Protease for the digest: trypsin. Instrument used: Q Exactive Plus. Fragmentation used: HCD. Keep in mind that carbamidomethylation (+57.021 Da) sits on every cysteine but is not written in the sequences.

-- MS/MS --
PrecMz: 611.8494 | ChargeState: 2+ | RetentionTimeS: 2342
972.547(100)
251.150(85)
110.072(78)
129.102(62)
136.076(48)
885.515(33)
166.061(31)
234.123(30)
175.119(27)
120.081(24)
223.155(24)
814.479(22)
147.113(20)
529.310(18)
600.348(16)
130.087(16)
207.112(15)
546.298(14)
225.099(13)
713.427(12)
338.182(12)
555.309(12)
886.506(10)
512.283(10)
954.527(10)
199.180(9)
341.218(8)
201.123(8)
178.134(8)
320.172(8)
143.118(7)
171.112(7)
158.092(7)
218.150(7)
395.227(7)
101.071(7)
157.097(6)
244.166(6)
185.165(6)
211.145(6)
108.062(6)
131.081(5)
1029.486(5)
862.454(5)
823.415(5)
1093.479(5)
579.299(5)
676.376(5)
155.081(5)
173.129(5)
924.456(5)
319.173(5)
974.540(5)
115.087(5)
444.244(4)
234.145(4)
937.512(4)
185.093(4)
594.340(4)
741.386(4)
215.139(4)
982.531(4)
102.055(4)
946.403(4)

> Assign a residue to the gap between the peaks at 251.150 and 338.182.
Subtraction gives 87.032, which matches the residue mass of serine (S) (87.032).

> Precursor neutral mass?
From (m/z − 1.00728) × 2 we get 1221.684 Da.

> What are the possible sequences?
LHSATLAPIGSR (0.99)

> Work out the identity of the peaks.
m/z 110.072: immonium H
m/z 143.118: int. IG-CO
m/z 158.092: y1-NH3
m/z 171.112: int. IG
m/z 175.119: y1
m/z 211.145: int. PI
m/z 215.139: int. TL
m/z 223.155: a2
m/z 225.099: int. HS
m/z 251.150: b2
m/z 319.173: y3
m/z 320.172: b3-H2O
m/z 338.182: b3
m/z 512.283: y5-NH3
m/z 529.310: y5
m/z 546.298: y11-H2O++
m/z 555.309: y11++
m/z 600.348: y6
m/z 676.376: b7-H2O
m/z 713.427: y7
m/z 814.479: y8
m/z 885.515: y9
m/z 972.547: y10

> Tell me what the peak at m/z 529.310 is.
The ion at m/z 529.310 is y5, corresponding to the last 5 residues (PIGSR), charge 1+.

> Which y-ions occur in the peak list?
y1, y3, y5, y6, y7, y8, y9, y10 and y11.